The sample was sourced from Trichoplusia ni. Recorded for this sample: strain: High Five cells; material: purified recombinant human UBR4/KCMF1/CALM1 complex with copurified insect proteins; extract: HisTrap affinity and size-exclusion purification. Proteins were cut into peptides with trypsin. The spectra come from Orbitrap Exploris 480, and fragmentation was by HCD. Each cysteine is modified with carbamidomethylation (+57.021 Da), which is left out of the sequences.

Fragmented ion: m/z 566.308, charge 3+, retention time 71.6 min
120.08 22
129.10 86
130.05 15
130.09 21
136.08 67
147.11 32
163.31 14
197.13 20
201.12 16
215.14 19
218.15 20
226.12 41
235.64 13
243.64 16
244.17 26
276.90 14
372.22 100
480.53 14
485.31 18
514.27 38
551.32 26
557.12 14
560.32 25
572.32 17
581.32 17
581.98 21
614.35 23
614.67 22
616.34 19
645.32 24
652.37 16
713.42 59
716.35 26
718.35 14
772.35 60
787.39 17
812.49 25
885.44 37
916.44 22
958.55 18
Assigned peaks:
129.10,y1-H2O
130.09,y1-NH3
147.11,y1
226.12,b2-H2O
372.22,y3
485.31,y4
614.35,y5
713.42,y6
772.35,b7
812.49,y7
885.44,b8
Peptide call: KDGLEDNIVVEIPQK (0.99)
Calculated monoisotopic mass: 1695.9043 Da; Bonds covered: 7 of 14; Organism: Trichoplusia ni; Residues the ladder does not order: K1-N7, P13-Q14